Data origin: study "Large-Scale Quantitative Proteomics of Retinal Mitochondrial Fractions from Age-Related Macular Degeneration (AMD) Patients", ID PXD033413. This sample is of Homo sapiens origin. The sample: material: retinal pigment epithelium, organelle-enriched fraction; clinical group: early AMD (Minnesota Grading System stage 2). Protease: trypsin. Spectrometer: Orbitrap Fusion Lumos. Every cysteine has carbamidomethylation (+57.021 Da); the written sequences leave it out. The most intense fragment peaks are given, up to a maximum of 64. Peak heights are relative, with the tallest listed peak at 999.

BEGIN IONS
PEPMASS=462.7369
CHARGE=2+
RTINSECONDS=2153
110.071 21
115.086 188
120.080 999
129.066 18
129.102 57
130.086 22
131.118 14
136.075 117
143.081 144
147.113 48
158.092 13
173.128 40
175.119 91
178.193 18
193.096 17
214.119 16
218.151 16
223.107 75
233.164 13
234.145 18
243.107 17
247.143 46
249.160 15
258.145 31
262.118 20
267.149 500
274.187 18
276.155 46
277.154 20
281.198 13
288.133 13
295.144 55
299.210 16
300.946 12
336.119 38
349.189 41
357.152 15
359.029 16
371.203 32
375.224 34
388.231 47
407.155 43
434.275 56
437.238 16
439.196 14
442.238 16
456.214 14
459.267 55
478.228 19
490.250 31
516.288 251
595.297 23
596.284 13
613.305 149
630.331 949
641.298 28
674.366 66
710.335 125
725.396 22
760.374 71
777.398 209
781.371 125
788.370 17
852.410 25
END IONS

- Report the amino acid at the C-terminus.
  Arginine (R).

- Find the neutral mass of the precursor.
  The calculation (m/z − 1.00728) × 2 returns 923.459 Da.

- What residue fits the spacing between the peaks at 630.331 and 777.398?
  The interval measures 147.067 and matches phenylalanine (F), residue mass 147.068.

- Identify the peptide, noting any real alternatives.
  FFNGANVR (prob. 0.99)

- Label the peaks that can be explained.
  120.080 [immonium F]; 630.331 [y6]; 267.149 [a2]; 516.288 [y5]; 777.398 [y7]; 613.305 [y6-NH3]; 175.119 [y1]; 760.374 [y7-NH3]; 295.144 [b2]; 459.267 [y4]; 388.231 [y3]; 371.203 [y3-NH3]; 262.118 [internal FN]; 129.066 [internal GA]; 274.187 [y2]; 243.107 [internal NGA]; 214.119 [internal NV]; 442.238 [y4-NH3]; 357.152 [internal NGAN]; 158.092 [y1-NH3]